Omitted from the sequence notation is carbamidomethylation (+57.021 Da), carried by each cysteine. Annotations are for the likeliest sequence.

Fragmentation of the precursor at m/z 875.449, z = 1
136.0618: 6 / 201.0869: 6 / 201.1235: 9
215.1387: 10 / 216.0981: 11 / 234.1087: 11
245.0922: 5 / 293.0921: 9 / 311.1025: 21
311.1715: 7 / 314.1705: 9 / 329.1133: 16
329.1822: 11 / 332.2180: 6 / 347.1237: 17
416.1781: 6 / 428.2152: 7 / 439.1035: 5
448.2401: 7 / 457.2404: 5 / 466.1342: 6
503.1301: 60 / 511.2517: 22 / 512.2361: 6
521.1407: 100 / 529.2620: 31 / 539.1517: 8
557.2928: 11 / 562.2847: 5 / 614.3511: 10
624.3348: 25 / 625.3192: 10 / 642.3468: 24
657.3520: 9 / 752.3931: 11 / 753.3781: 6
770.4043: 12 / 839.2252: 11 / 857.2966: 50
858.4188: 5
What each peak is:
201.0869 b2
216.0981 y2-H2O
234.1087 y2
314.1705 b3
329.1822 y3-H2O
428.2152 b4
448.2401 y4
457.2404 int NTLQ
511.2517 b5-H2O
512.2361 b5-NH3
529.2620 b5
562.2847 y5
614.3511 a6
624.3348 b6-H2O
625.3192 b6-NH3
642.3468 b6
657.3520 y6-H2O
752.3931 b7-H2O
753.3781 b7-NH3
770.4043 b7
858.4188 precursor-NH3
Suggested sequence: AEINTLQS
Estimated confidence: 99%
Modifications: none
Molecular formula: C36H62N10O15
Calculated monoisotopic mass: 874.4396 Da
Intensity explained: 40%
Bonds covered: 6 of 7
Order not shown by the fragments: A1-E2

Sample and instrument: Source organism: Homo sapiens. Sample details: strain: A375; material: melanoma cells; extract: MHC class I immunopeptides (mild acid elution); method: Orbitrap Astral, data dependent acquisition. Data were acquired on peptides that had not been treated with a protease. Fragment ions were generated by HCD.